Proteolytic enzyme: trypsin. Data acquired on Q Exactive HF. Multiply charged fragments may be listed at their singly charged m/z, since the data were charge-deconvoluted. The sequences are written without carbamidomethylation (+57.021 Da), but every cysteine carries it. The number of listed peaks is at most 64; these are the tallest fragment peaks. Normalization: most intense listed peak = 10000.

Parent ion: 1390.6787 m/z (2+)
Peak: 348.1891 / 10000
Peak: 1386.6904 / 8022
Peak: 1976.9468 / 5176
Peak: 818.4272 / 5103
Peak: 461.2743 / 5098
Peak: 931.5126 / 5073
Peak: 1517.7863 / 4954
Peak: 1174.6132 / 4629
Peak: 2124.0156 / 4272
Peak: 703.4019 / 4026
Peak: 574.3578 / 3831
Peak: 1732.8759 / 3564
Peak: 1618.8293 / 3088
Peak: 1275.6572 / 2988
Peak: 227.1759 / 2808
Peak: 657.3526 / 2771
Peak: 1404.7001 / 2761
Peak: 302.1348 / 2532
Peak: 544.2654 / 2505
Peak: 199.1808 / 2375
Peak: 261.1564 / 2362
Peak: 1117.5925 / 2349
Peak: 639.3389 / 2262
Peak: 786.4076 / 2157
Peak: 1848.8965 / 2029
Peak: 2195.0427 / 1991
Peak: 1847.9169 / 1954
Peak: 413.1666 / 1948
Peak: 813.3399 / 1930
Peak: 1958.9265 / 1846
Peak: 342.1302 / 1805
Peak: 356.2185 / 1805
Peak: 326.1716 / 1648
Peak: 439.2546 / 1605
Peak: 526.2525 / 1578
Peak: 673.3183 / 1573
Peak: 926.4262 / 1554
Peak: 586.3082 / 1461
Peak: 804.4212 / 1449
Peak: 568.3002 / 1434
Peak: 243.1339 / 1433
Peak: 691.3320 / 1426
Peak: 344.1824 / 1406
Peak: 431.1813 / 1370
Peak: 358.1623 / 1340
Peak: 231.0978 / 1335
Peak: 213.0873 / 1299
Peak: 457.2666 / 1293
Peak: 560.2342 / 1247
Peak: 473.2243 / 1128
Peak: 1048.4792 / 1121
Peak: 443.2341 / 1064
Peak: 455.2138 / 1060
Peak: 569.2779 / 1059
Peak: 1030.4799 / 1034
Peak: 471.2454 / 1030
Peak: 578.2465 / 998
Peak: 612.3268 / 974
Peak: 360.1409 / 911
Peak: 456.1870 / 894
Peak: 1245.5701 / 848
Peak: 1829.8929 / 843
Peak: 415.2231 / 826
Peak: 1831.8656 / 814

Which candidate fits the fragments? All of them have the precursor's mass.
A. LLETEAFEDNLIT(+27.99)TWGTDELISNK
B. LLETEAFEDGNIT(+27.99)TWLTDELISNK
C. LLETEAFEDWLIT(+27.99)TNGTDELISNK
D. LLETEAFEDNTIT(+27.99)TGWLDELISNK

LLETEAFEDNTIT(+27.99)TGWLDELISNK, option D.

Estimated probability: 85%
Peak labels:
a2: 199.1808
internal ET-H2O: 213.0873
b2: 227.1759
internal ET: 231.0978
internal LE: 243.1339
y2: 261.1564
internal TEA: 302.1348
internal LET-H2O: 326.1716
internal ETE-H2O: 342.1302
internal LET: 344.1824
y3: 348.1891
b3: 356.2185
internal LDE: 358.1623
internal ETE: 360.1409
internal ETEA: 431.1813
b4-H2O: 439.2546
b4: 457.2666
y4: 461.2743
internal LDEL: 471.2454
internal LETE: 473.2243
b5-H2O: 568.3002
y5: 574.3578
b5: 586.3082
b6-H2O: 639.3389
b6: 657.3526
y6: 703.4019
b7-H2O: 786.4076
b7: 804.4212
y7: 818.4272
y8: 931.5126
b9-H2O: 1030.4799
b9: 1048.4792
y9: 1117.5925
y10: 1174.6132
b11-H2O: 1245.5701
y11: 1275.6572
y12-H2O: 1386.6904
y12: 1404.7001
y13: 1517.7863
y14: 1618.8293
y15: 1732.8759
y16-H2O: 1829.8929
y16: 1847.9169
y17-H2O: 1958.9265
y17: 1976.9468
y18: 2124.0156
y19: 2195.0427